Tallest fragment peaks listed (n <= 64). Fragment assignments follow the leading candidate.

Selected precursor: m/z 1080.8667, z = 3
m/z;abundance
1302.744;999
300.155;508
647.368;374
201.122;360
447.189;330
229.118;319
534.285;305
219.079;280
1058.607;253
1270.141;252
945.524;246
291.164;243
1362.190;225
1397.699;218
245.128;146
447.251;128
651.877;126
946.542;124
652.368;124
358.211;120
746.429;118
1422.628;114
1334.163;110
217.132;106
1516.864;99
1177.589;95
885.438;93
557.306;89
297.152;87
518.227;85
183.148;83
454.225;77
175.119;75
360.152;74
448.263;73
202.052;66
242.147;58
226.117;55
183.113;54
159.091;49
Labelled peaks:
y3+ +SGK 291.16
y5+ +GV 447.25
y6+ +S 534.29
y7+ +L 647.37
y8+ +V 746.43
y10+ +AQ 945.52
y11+ +L 1058.61
y13+ +PF 1302.74
y13++ 651.88
y30++ 1362.19
b2+ +DL 229.12
b3+ +A 300.16
b4+ +M(ox) 447.19
b5+ +A 518.23
b30++ 1397.70
b5-CH4SO+ 454.23
a2+ 201.12
int(PF-CO) 217.13
int(AM(ox)) 219.08
int(PF) 245.13
int(PFL) 358.21
int(PFLAQ) 557.31
What it could be:
1. DLAM(ox)AGGAGQGGGAETHEVGGVPFLAQVLSGVSGK (0.90)
PTMs: oxidation on M4; Precursor error: -3.0 ppm; Matched intensity: 77%; From protein: Alanine--tRNA ligase (alaS, Q5LRU1); Measured neutral mass: 3239.578 Da; Stretches of unproven order: D1-L2, G6-V22, P23-F24, A26-Q27, G31-V32, S33-K35

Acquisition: Species in the dataset: Alteromonas macleodii and Ruegeria pomeroyi DSS-3. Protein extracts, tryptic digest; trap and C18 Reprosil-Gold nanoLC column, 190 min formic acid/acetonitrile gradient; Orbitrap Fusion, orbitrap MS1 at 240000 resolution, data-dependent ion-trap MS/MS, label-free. The sample: strain: DSS-3; material: cells; medium: acetate. Digested with trypsin. Mass spectrometer: Orbitrap Fusion.